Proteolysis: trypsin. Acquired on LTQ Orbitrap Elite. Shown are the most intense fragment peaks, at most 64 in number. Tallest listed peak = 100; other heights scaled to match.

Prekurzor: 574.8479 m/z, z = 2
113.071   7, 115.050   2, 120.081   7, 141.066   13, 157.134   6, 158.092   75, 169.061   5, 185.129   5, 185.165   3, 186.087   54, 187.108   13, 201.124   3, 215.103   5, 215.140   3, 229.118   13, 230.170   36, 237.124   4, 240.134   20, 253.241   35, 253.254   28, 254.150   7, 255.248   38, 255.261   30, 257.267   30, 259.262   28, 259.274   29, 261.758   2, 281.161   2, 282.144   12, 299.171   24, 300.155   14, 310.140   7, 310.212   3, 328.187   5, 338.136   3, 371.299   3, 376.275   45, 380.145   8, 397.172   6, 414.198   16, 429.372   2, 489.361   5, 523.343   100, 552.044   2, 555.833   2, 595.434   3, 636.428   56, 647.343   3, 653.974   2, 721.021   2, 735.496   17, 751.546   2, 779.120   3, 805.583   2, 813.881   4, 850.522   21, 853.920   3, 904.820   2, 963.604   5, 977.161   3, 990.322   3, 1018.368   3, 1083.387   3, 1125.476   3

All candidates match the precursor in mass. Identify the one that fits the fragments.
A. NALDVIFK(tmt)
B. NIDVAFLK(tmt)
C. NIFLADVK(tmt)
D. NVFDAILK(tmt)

A, i.e. NALDVIFK(tmt).

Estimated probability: 99%
Labelled peaks:
120.081	imm(F)
157.134	int(AL-CO)
158.092	a2
169.061	b2-NH3
185.129	int(AL)
186.087	b2
187.108	int(DV-CO)
201.124	int(LD-CO)
215.103	int(DV)
229.118	int(LD)
230.170	whole tag
281.161	b3-H2O
282.144	b3-NH3
299.171	b3
300.155	int(ALD)
328.187	int(LDV)
376.275	y1
397.172	b4-NH3
414.198	b4
523.343	y2
636.428	y3
735.496	y4
850.522	y5
963.604	y6